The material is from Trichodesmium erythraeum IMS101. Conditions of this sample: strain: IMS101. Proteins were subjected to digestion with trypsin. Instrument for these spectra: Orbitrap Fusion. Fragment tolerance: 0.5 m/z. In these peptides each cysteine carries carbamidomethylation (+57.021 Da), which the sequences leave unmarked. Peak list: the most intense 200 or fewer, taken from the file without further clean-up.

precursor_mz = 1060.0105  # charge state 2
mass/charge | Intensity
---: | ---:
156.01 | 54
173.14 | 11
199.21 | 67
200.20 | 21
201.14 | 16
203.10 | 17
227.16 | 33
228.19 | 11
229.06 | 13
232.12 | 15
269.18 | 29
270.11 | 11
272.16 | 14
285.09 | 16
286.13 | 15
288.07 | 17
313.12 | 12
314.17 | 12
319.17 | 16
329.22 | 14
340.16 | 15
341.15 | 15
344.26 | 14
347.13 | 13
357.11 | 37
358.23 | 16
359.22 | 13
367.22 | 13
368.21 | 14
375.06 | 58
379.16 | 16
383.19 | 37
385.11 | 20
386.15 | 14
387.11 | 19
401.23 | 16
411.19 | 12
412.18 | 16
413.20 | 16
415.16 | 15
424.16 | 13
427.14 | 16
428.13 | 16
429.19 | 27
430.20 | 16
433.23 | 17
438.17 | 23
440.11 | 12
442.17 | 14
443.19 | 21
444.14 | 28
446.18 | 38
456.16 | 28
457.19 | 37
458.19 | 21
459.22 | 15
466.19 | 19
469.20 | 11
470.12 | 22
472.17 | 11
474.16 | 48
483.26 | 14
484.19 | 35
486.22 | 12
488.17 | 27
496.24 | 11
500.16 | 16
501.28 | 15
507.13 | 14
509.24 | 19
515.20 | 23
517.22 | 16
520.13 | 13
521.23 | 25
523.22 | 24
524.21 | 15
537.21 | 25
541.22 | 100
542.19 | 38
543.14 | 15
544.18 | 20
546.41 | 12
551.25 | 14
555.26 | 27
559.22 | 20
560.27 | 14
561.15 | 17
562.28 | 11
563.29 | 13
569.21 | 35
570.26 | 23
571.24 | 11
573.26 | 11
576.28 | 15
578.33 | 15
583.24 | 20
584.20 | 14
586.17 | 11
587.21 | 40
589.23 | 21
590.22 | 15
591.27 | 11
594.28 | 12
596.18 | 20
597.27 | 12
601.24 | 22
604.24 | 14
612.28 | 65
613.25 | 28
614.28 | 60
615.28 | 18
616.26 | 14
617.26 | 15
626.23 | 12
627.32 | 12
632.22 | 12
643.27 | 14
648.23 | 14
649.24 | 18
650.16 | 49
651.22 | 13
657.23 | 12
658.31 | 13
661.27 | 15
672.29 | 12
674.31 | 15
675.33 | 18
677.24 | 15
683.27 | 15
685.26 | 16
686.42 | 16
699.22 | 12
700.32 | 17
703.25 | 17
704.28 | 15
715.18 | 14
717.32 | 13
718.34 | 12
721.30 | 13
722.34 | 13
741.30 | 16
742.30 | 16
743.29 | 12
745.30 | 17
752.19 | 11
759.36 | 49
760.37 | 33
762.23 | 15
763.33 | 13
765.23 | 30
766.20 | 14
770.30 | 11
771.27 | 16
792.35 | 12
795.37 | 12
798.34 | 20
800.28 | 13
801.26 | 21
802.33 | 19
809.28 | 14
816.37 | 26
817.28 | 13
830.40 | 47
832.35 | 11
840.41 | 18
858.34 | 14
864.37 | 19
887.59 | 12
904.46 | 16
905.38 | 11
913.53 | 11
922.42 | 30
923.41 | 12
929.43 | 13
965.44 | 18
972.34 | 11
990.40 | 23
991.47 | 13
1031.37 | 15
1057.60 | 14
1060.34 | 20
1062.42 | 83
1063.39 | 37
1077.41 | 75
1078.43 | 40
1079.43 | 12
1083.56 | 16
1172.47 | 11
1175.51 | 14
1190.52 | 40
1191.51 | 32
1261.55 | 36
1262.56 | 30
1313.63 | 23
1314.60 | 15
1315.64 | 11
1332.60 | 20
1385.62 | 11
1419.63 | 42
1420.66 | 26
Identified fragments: y1 +H (156.01); y2 +I (269.18); y3 +N (383.19); y4 +T (484.19); y5 +G (541.22); y6 +A (612.28); y7 +F (759.36); y8 +A (830.40); y9 +C (990.40); y10 +S (1077.41); y11 +I (1190.52); y12 +A (1261.55); y13 +A (1332.60); y14 +S (1419.63); b2 +LI (227.16); b3 +S (314.17); b4 +D (429.19); b5 +G (486.22); b6 +D (601.24); b7 +V (700.32); b9 +SA (858.34); b10 +A (929.43); y4-H2O (466.19); y5-H2O (523.22); y6-H2O (594.28); y7-H2O (741.30); y7-NH3 (742.30); b4-H2O (411.19); b6-H2O (583.24); b9-H2O (840.41); a2 (199.21); a4 (401.23); a6 (573.26); a7 (672.29); y5 M+1 (542.19); y6 M+1 (613.25); y9 M+1 (991.47); y10 M+1 (1078.43); y11 M+1 (1191.51); y12 M+1 (1262.56); y14 M+1 (1420.66)
Best match: LISDGDVSAAISCAFAGTNIH
P(correct): 0.99
Theoretical neutral mass: 2118.0052 Da
Error: +0.6 ppm
Share of listed intensity explained: 30%
Backbone bonds with an ion: 19 of 20
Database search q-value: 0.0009
Species: Trichodesmium erythraeum
Specificity: one end was not made by the enzyme
Residues the ladder does not order: none